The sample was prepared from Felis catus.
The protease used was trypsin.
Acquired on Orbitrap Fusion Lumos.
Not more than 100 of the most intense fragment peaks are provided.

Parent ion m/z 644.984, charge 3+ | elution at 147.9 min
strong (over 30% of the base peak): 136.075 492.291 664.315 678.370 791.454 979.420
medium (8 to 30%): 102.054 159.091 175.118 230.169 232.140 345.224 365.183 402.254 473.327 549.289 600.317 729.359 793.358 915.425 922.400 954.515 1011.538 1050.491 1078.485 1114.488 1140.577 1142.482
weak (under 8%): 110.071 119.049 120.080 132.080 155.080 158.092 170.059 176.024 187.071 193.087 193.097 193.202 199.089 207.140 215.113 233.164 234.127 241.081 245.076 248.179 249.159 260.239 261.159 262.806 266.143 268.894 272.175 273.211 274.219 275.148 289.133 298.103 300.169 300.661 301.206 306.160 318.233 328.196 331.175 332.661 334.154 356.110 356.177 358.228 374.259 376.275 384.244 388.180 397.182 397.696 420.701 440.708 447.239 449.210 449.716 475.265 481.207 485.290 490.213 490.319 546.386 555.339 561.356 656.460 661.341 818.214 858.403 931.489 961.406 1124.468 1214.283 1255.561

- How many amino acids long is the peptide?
  The peptide has 14 residues.

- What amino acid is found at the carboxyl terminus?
  Arginine, written R.

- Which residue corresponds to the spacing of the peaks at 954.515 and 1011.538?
  The peaks are 57.023 apart, matching glycine (G) with residue mass 57.021.

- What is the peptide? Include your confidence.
  (+229.16)-ATM(+15.99)DEEGYIWFLGR (almost certain)

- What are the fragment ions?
    102.054 E immonium
  120.080 F immonium
  136.075 Y immonium
  158.092 y1-NH3+
  159.091 W immonium
  175.118 y1+
  187.071 internal EG
  215.113 y2-NH3+
  230.169 whole tag
  232.140 y2+
  233.164 internal FL-CO
  245.076 internal DE
  261.159 internal FL
  272.175 internal IW-CO
  273.211 a1+
  300.169 internal IW
  301.206 b1+
  306.160 internal WF-CO
  328.196 y3-NH3+
  331.175 y5-NH3++
  334.154 internal WF
  345.224 y3+
  374.259 a2+
  384.244 b2-H2O+
  402.254 b2+
  447.239 internal IWF
  475.265 y4-NH3+
  485.290 b3-CH4SO+
  492.291 y4+
  549.289 b3+
  600.317 b4-CH4SO+
  661.341 y5-NH3+
  664.315 b4+
  678.370 y5+
  729.359 b5-CH4SO+
  791.454 y6+
  793.358 b5+
  858.403 b6-CH4SO+
  915.425 b7-CH4SO+
  922.400 b6+
  954.515 y7+
  961.406 b7-H2O+
  979.420 b7+
  1011.538 y8+
  1078.485 b8-CH4SO+
  1114.488 a8+
  1124.468 b8-H2O+
  1140.577 y9+
  1142.482 b8+
  1255.561 b9+

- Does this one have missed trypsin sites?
  There are none.